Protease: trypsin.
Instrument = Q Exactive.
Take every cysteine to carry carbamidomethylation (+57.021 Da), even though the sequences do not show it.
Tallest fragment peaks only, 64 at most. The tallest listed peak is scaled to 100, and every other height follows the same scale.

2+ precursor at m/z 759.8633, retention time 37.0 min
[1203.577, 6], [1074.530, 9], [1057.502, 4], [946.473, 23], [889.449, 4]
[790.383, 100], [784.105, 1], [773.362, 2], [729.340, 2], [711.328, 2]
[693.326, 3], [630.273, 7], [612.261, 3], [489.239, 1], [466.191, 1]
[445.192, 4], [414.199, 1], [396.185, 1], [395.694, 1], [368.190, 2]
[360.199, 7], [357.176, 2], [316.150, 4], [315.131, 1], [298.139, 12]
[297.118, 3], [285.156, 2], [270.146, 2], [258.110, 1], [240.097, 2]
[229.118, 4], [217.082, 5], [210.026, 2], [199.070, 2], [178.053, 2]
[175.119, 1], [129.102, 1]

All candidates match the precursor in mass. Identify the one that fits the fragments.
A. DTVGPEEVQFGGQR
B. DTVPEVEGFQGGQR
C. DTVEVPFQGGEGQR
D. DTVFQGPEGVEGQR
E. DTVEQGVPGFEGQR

Candidate E.

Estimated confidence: 0.99
Fragment matches: 175.119 y(1); 360.199 y(3); 489.239 y(4); 693.326 y(6); 790.383 y(7); 395.694 y(7)^2+; 889.449 y(8); 946.473 y(9); 1074.530 y(10); 1203.577 y(11); 217.082 b(2); 316.150 b(3); 445.192 b(4); 630.273 b(6); 729.340 b(7); 773.362 y(7)-17; 1057.502 y(10)-17; 199.070 b(2)-18; 298.139 b(3)-18; 612.261 b(6)-18; 711.328 b(7)-18; 229.118 internal-VE; 240.097 internal-EQ-18; 258.110 internal-EQ; 285.156 internal-QGV; 297.118 internal-EQG-18; 315.131 internal-EQG; 357.176 internal-VEQ; 414.199 internal-VEQG